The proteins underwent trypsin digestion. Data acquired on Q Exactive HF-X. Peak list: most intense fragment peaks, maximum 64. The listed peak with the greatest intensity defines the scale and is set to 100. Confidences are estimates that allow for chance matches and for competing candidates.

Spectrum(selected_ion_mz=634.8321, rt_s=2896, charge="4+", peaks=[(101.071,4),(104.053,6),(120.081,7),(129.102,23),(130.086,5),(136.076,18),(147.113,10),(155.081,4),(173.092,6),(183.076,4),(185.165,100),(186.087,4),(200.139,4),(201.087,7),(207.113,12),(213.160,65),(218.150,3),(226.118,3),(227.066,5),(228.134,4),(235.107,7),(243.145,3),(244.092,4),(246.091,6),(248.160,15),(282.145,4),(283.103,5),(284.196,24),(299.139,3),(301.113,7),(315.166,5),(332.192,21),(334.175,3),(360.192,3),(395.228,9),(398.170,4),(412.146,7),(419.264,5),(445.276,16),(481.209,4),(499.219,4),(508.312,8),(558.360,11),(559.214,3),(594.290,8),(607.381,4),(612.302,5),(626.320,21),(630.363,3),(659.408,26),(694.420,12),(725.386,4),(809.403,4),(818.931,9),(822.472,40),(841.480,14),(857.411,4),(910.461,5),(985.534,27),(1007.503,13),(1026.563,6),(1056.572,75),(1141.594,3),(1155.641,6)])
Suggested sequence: EAVMNINKPGSLFKPTN(deam)GFLETK - medium
Precursor neutral mass: 2535.299 Da
Fragment ions:
104.053,imm. M
120.081,imm. F
129.102,y1-H2O+
130.086,y1-NH3+
147.113,y1+
173.092,a2+
183.076,b2-H2O+
201.087,b2+
248.160,y2+
282.145,b3-H2O+
809.403,y7+
818.931,y15++
1007.503,y9+